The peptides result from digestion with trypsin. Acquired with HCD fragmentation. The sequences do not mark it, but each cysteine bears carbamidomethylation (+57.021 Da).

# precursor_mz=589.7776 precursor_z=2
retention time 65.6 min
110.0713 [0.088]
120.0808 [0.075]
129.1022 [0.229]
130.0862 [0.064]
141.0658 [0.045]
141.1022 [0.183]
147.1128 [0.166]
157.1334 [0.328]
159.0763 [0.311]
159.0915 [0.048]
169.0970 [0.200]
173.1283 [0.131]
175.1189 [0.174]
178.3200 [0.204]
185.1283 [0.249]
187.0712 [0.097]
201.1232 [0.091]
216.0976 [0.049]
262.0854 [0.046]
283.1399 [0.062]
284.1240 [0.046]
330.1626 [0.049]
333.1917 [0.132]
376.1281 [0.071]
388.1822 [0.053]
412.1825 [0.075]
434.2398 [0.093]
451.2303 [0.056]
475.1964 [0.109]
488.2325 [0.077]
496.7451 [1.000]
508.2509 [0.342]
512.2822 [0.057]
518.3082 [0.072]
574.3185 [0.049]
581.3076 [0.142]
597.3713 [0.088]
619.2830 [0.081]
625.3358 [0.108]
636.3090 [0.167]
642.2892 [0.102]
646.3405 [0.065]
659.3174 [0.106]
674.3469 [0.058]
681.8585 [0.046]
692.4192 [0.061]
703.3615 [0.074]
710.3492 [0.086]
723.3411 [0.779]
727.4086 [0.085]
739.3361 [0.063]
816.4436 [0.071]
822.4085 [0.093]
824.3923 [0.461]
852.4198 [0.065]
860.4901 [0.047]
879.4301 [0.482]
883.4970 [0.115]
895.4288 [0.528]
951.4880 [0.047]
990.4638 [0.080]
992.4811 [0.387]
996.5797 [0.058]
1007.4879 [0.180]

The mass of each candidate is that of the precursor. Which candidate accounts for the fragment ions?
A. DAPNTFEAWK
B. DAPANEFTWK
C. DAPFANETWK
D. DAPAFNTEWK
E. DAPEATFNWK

B, that is, DAPANEFTWK. b and y ions matched in the spectrum: 7 for A, 11 for B, 8 for C, 8 for D and 7 for E.

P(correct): 99%
Peak assignments: Imm-F at 120.08, y_1-H2O at 129.10, y_1-NH3 at 130.09, y_1 at 147.11, a_2 at 159.08, Imm-W at 159.09, b_2 at 187.07, int. PAN at 283.14, b_3 at 284.12, y_2 at 333.19, int. PANE at 412.18, y_3 at 434.24, y_8-NH3 2+ at 488.23, y_8 2+ at 496.75, y_4 at 581.31, y_5 at 710.35, y_6 at 824.39, y_7 at 895.43, y_8 at 992.48